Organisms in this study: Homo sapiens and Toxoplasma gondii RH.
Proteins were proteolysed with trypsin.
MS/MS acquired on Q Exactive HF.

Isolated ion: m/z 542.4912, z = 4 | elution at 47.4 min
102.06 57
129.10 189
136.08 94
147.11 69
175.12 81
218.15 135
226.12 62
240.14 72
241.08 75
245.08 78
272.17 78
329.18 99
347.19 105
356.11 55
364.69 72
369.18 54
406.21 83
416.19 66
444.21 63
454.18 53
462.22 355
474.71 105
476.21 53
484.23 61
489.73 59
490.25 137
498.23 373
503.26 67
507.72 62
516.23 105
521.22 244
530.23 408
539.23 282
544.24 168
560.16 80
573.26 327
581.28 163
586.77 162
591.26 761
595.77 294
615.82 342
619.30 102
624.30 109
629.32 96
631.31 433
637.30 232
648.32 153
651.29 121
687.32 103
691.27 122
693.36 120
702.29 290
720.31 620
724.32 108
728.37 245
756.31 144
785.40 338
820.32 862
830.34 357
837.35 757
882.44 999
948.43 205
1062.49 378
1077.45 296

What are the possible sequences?
EREEM(+15.99)EKELEQEEDEAK - high, 99%

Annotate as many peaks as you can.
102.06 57 a1
129.10 189 y1-H2O
136.08 94 ?
147.11 69 y1
175.12 81 ?
218.15 135 y2
226.12 62 ?
240.14 72 ?
241.08 75 ?
245.08 78 internal-ED
272.17 78 ?
329.18 99 y3-H2O
347.19 105 y3
356.11 55 ?
364.69 72 ?
369.18 54 ?
406.21 83 ?
416.19 66 ?
444.21 63 y4-H2O
454.18 53 ?
462.22 355 y4
474.71 105 b7++
476.21 53 ?
484.23 61 ?
489.73 59 ?
490.25 137 ?
498.23 373 ?
503.26 67 ?
507.72 62 ?
516.23 105 ?
521.22 244 ?
530.23 408 b8-H2O++
539.23 282 b8++
544.24 168 b4
560.16 80 ?
573.26 327 y5-H2O
581.28 163 ?
586.77 162 b9-H2O++
591.26 761 y5
595.77 294 b9++
615.82 342 ?
619.30 102 ?
624.30 109 ?
629.32 96 ?
631.31 433 ?
637.30 232 ?
648.32 153 ?
651.29 121 b10-H2O++
687.32 103 ?
691.27 122 b5
693.36 120 ?
702.29 290 y6-H2O
720.31 620 y6
724.32 108 b11++
728.37 245 ?
756.31 144 ?
785.40 338 ?
820.32 862 b6
830.34 357 ?
837.35 757 ?
882.44 999 ?
948.43 205 ?
1062.49 378 ?
1077.45 296 b8

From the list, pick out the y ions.
y1, y2, y3, y4, y5 and y6.

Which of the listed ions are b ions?
b4, b5, b6, b7, b8, b9 and b11.

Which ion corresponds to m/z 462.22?
m/z 462.22 is assigned as y4, that is, the last 4 residues (DEAK), charge 1+.

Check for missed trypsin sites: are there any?
The number of missed sites is 2: after R2 and K7.